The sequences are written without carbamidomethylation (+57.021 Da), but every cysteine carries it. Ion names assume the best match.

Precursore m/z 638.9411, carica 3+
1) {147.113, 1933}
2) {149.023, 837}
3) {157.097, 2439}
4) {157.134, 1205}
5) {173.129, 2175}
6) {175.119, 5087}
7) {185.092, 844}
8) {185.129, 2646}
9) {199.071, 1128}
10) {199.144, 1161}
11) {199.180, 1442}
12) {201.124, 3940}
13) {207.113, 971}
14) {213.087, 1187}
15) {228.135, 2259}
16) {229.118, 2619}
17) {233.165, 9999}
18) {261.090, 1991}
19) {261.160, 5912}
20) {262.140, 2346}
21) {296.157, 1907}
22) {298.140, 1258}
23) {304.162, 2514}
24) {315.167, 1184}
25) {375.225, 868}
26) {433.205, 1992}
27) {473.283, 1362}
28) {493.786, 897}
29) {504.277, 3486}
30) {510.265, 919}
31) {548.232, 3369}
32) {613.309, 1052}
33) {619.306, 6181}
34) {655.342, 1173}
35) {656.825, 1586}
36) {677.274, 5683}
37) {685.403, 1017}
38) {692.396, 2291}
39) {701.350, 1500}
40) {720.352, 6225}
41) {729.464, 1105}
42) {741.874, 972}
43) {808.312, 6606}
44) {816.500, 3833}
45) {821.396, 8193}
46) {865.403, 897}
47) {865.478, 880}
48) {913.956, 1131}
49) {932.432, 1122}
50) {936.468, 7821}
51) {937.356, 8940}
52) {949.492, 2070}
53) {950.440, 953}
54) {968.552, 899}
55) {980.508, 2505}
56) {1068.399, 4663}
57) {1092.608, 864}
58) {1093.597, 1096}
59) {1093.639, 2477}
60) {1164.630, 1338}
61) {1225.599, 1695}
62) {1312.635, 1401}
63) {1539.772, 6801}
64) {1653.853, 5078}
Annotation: 157.097 = b2, 175.119 = y1, 304.162 = y2, 433.205 = y3, 548.232 = y4, 619.306 = b6, 677.274 = y5, 808.312 = y6, 937.356 = y7, 1068.399 = y8
Leading candidate: GVESVFDIMEMEDEER
Assignment confidence: 99%
Theoretical neutral mass: 1913.8023 Da
Share of listed intensity explained: 28%
Bond coverage: 10 of 15
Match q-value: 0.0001
Precursor neutral mass: 1913.801 Da

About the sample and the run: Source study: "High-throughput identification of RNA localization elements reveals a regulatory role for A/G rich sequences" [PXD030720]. This sample is of Mus musculus origin. Protease used: trypsin. Spectra from Q Exactive HF. These are deconvoluted peaks, so an ion of higher charge, the precursor included, can appear at its 1+ m/z.